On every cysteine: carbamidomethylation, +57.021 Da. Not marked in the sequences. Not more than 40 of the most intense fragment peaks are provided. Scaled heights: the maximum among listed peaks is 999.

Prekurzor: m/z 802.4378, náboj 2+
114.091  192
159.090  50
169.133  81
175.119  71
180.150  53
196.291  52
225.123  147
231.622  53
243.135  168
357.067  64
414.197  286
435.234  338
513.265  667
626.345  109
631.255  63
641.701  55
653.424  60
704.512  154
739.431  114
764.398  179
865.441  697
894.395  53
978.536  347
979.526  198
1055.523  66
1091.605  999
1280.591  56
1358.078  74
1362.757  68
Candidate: [Acetyl]-VTGNVLLTSEIPYR (strong, 90%)
Modifications: acetylation on the N-terminus | Error: -0.4 ppm | Explained intensity: 78% | Bonds covered: 8 of 13 | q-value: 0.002 | Measured neutral mass: 1602.861 Da | Stretches of unproven order: V1-T2, G3-N4, S9-I11, P12-Y13
Peak annotations: 114.09 -> a1 | 175.12 -> y1 | 225.12 -> b2-H2O | 243.14 -> b2 | 414.20 -> b4 | 435.23 -> y3 | 513.27 -> b5 | 626.35 -> b6 | 739.43 -> b7 | 764.40 -> y6 | 865.44 -> y7 | 978.54 -> y8 | 1091.61 -> y9

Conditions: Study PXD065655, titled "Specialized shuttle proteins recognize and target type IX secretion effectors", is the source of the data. The sample under study is from Flavobacterium johnsoniae. Sample details: strain: CJ1827 (streptomycin-resistant derivative of ATCC 17061); material: cell lysate; medium: Casitone Yeast Extract (CYE); extract: anti-GFP co-immunoprecipitation after DSSO cross-linking. Enzymatic digestion was performed using trypsin. Measured on Q Exactive Plus. The software merged each recognised isotope cluster into one peak at charge 1.